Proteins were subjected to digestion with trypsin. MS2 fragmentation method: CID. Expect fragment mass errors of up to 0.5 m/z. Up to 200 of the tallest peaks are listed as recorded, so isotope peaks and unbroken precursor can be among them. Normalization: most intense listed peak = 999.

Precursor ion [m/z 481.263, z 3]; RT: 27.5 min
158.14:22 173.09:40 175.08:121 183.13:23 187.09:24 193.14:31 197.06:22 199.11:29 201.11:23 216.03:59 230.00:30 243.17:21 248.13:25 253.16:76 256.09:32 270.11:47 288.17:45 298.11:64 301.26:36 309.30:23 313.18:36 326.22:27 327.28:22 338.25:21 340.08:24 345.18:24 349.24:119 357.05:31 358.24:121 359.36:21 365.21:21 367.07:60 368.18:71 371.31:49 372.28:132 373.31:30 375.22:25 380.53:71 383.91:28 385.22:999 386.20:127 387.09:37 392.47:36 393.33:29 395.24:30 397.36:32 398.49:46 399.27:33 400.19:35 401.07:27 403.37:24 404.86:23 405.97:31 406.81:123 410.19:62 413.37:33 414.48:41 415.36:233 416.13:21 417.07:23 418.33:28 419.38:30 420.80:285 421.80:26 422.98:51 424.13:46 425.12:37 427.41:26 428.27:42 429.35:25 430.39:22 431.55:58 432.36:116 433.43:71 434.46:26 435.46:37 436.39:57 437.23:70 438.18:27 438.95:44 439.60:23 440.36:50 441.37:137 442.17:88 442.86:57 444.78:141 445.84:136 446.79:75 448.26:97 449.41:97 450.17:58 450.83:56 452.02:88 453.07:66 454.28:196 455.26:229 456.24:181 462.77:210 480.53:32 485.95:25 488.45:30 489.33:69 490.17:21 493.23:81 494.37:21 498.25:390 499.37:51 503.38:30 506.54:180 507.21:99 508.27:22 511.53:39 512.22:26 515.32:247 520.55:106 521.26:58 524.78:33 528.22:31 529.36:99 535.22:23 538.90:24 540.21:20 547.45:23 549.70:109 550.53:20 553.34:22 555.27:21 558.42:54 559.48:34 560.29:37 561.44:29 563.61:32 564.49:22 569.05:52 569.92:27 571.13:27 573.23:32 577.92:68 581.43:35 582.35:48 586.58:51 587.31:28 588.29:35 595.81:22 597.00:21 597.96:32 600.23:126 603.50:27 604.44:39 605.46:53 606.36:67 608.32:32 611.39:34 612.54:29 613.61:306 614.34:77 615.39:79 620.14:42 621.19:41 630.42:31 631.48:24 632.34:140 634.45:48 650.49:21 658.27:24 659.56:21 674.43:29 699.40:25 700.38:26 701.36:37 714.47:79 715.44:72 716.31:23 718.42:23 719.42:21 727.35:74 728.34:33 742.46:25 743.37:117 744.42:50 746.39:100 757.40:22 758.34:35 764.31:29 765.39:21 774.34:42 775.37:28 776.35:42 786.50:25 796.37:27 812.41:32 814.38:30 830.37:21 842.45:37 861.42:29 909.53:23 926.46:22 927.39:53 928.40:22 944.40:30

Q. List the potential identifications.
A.
  IRSDKDNDIPIR (prob. 99%)

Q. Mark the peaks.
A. 385.22 (y3), 498.25 (y4), 613.61 (y5), 415.36 (b7(2+)), 455.26 (b4-NH3), 454.28 (b4-H2O), 386.20 (y3 13C), 600.23 (b5), 358.24 (b6(2+)), 175.08 (y1), 349.24 (b6-H2O(2+)), 529.36 (b9(2+)), 499.37 (y4 13C), 288.17 (y2), 944.40 (b8)